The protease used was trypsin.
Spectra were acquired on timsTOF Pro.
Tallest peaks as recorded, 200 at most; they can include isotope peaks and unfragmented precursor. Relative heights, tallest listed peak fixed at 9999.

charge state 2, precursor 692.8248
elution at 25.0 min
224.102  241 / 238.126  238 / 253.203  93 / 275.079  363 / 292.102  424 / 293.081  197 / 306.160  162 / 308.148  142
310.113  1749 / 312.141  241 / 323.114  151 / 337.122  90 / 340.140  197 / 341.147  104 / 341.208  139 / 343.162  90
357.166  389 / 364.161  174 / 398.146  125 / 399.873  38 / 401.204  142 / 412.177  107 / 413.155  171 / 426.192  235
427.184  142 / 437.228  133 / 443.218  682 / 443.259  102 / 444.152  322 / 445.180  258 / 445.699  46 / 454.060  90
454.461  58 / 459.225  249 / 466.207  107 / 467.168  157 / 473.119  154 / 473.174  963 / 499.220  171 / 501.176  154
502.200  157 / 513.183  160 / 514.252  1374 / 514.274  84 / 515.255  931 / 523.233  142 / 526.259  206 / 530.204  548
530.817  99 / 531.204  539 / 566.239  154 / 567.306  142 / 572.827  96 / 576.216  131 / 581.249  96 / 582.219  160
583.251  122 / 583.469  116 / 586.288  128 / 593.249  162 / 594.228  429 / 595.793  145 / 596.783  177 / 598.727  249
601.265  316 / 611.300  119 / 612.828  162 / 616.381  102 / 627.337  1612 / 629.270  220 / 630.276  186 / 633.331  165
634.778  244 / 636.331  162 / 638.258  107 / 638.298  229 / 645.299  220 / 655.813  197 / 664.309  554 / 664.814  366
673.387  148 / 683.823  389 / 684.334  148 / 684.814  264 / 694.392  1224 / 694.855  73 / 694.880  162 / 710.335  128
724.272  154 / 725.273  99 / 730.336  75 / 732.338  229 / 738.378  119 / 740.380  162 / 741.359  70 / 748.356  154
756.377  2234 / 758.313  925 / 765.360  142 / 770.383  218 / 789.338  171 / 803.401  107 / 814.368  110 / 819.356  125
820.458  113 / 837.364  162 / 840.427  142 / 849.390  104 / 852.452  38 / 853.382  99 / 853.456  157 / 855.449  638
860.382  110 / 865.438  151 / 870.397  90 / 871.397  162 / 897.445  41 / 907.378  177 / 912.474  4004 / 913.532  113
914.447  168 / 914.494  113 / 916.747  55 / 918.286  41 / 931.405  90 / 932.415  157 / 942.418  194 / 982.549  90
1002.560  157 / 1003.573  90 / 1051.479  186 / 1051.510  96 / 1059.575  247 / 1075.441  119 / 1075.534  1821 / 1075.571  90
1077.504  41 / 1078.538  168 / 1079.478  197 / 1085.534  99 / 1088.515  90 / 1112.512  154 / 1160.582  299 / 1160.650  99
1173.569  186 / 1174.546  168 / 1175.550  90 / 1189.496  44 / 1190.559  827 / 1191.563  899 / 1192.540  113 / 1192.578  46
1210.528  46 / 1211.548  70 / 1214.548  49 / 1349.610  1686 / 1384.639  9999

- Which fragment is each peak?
  b3-H2O	292.102
y2	306.160
b3	310.113
y3-NH3	426.192
y3	443.218
a4	445.180
b4	473.174
a5	502.200
y4	514.252
y4 13C	515.255
b5	530.204
y10 2+	595.793
y5	627.337
b6	629.270
b6 13C	630.276
y11-NH3 2+	655.813
y11 2+	664.309
y11 2+ 13C	664.814
p-H2O 2+	683.823
y6-H2O	738.378
y6	756.377
b7	758.313
b8-H2O	853.382
y7	855.449
b8	871.397
y8	912.474
b9	942.418
y9	1075.534
b10	1079.478
y10	1190.559
y10 13C	1191.563
b11-H2O	1192.540
b11	1210.528
p	1384.639

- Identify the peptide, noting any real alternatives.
    GHDYGVEIAHMR (very high)

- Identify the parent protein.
  Isoaspartyl peptidase (CCNA_00096, A0A0H3C578), residues 19 to 30.

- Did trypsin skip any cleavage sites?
  No missed cleavages.

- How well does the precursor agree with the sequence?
  Theory gives m/z 692.8250; the error is then -0.2 ppm.